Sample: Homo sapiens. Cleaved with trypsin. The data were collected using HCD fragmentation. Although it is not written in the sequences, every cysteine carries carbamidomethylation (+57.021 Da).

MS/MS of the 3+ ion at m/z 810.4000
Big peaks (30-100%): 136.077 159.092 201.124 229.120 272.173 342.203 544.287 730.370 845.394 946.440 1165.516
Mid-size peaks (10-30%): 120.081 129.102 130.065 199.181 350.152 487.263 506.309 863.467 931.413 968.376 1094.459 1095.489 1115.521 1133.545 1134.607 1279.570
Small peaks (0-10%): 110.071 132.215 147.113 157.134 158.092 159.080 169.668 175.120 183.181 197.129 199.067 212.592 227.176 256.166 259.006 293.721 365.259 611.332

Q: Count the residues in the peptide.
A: Its length is 21 residues.

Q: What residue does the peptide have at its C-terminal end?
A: That is arginine (R).

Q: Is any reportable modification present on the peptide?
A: Modifications to report: none.

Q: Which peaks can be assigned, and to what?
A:
175.120,y1 +R
272.173,y2 +P
487.263,y4 +NT
544.287,y5 +G
730.370,y6 +W
845.394,y7 +D
946.440,y8 +T
256.166,b3 +AIA
506.309,b5 +LH
1134.607,b11
158.092,y1-NH3
157.134,a2
350.152,internal YW
110.071,imm(H)
136.077,imm(Y)
159.092,imm(W)

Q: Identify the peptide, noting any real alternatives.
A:
* AIALHPMEGTIYWTDWGNTPR (prob. 99%)

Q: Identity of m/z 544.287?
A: The peak at m/z 544.287 is the ion y5, which here means the last 5 residues (GNTPR), charge 1+.

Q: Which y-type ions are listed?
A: y1, y2, y4, y5, y6, y7 and y8.

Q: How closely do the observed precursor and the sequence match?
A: Calc. m/z 810.3951, error +6.1 ppm.